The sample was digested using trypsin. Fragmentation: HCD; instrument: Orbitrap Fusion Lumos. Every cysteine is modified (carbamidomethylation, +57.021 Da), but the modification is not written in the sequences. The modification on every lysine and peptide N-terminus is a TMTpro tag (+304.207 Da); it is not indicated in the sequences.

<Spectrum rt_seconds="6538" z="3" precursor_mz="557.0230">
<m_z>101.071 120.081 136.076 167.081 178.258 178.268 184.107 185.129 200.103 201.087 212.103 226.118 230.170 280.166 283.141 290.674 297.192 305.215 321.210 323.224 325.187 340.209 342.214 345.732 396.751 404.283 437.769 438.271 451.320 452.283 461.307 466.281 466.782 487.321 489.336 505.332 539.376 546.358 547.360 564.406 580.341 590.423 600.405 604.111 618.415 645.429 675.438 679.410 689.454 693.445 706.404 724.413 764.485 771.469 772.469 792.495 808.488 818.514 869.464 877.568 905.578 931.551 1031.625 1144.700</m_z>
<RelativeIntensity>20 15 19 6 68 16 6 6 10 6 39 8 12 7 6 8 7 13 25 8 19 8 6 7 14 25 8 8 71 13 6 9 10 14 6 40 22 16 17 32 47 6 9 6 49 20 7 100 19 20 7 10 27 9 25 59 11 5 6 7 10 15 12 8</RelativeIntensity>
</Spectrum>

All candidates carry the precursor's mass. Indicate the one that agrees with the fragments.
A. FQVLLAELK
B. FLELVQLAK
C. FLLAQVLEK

The answer is A, FQVLLAELK.

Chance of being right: 99%
Fragment matches:
* 451.320 = y1
* 564.406 = y2
* 693.445 = y3
* 764.485 = y4
* 877.568 = y5
* 452.283 = b1
* 580.341 = b2
* 679.410 = b3
* 792.495 = b4
* 905.578 = b5
* 675.438 = y3-H2O
* 487.321 = y6-NH3^2
* 101.071 = Q immonium
* 120.081 = F immonium
* 305.215 = whole tag